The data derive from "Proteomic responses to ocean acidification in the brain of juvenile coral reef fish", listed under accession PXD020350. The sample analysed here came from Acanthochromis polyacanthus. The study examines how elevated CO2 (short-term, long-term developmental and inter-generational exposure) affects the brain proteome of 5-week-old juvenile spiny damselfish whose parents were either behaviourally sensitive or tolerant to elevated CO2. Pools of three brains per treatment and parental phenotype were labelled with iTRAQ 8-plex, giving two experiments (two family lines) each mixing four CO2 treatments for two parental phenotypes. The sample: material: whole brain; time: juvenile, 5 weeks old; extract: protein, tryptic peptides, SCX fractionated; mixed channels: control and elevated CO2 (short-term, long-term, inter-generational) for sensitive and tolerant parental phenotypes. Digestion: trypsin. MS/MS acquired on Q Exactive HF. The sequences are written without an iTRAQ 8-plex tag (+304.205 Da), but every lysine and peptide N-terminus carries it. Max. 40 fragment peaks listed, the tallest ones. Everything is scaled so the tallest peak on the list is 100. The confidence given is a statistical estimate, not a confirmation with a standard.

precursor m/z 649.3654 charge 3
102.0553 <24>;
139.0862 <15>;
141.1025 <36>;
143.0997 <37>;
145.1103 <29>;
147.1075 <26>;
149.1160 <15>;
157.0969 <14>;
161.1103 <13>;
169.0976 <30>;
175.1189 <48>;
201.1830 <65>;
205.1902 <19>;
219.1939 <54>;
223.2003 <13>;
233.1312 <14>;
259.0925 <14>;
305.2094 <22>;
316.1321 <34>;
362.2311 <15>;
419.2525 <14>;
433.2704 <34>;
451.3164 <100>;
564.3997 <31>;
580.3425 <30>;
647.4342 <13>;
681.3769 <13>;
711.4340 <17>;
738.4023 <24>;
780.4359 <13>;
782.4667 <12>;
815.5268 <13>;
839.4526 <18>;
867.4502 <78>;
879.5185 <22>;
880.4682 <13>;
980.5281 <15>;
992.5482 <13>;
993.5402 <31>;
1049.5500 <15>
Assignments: 102.0553 imm E, 305.2094 tag ion, 316.1321 PAM(ox) internal, 362.2311 b1, 433.2704 b2, 451.3164 y1, 564.3997 y2, 580.3425 b3, 647.4342 y3-CH4SO, 681.3769 b4, 711.4340 y3, 738.4023 b5, 782.4667 y4, 815.5268 y5-CH4SO, 839.4526 a6, 867.4502 b6, 879.5185 y5, 980.5281 b7, 1049.5500 b8-H2O
Peptide call: GAFTGEISPAM(ox)IK (99%)
Mods: oxidation on M11
Precursor error: -3.1 ppm
Explained intensity: 50%
Bonds covered: 12 of 12
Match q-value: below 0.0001
Measured neutral mass: 1945.074 Da